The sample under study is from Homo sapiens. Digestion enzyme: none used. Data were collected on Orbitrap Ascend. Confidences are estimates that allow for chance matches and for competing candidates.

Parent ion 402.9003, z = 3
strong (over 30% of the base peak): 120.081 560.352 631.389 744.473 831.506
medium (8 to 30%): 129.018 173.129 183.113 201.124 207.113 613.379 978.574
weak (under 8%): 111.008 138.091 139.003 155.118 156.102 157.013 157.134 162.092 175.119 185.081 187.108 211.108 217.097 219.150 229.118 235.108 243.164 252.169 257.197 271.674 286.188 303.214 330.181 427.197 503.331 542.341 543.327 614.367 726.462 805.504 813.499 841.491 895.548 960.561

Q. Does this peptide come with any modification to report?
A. No, none.

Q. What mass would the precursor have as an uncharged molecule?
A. 1205.679 Da, found by subtracting 1.00728 from the m/z and multiplying the difference by 3.

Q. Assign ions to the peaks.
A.
175.12: y1
303.21: y2
503.33: y4
252.17: y4(2+)
560.35: y5
631.39: y6
744.47: y7
831.51: y8
978.57: y9
229.12: b2
286.19: y2-17
243.16: y4-18(2+)
542.34: y5-18
543.33: y5-17
271.67: y5-18(2+)
613.38: y6-18
614.37: y6-17
726.46: y7-18
813.50: y8-18
960.56: y9-18
211.11: b2-18
201.12: a2
207.11: internal FS-28
217.10: internal FS-18
235.11: internal FS
120.08: imm. F

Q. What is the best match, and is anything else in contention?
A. EVFSIAGTVKR
Estimated confidence: 99%